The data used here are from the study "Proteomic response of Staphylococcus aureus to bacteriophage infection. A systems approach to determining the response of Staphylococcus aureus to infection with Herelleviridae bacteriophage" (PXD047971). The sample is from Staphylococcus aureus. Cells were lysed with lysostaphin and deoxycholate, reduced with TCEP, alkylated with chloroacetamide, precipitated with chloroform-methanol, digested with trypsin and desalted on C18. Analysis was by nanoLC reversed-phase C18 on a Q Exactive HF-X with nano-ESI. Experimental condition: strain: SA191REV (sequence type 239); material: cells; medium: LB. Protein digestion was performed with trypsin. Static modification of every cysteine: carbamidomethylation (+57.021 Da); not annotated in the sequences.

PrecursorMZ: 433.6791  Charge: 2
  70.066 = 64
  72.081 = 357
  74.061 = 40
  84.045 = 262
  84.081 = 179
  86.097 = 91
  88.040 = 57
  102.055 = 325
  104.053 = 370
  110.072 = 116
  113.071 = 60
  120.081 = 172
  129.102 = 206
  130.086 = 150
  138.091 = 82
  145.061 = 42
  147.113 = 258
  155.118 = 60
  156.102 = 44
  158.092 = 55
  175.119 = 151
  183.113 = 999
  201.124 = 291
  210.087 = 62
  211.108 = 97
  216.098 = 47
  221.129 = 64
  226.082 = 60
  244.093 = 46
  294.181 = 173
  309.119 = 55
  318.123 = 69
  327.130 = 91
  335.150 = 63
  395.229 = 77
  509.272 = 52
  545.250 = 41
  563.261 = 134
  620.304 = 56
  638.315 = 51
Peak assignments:
104.053,imm. M
72.081,imm. V
102.055,imm. E
84.045,imm. E-H2O
175.119,y1+
563.261,y4+
318.123,y2-NH3+
335.150,y2+
88.040,a1+
158.092,y1-NH3+
145.061,a2+
545.250,y4-H2O+
Suggested sequence: DGMEVCR 95%
Modifications: only the fixed ones
Monoisotopic mass: 865.3422 Da
Explained intensity: 34%
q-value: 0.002
Neutral mass: 865.344 Da